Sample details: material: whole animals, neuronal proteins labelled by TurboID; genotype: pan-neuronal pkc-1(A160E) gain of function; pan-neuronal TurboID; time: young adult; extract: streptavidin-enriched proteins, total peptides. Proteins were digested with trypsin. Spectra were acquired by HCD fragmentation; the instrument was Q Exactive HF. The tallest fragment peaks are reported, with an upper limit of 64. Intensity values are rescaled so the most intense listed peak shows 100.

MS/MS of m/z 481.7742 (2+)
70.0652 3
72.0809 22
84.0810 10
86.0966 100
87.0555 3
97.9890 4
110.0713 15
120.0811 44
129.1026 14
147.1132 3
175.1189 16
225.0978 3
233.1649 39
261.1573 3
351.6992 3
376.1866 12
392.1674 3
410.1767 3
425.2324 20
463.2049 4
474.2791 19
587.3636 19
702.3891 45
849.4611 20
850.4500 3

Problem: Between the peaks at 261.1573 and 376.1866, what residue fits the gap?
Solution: A gap of 115.0293 fits aspartate (D), residue mass 115.0269.

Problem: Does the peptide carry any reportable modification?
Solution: Modifications to report: none.

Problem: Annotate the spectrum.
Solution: 175.1189 [y1 +R] | 474.2791 [y4 +GNK] | 587.3636 [y5 +L] | 702.3891 [y6 +D] | 351.6992 [y6 2+] | 849.4611 [y7 +F] | 425.2324 [y7 2+] | 261.1573 [b2 +IF] | 376.1866 [b3 +D] | 233.1649 [a2] | 84.0810 [imm K-NH3] | 86.0966 [imm L/I] | 87.0555 [imm N] | 120.0811 [imm F]

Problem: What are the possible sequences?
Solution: {"IFDLGNKR": "firm"}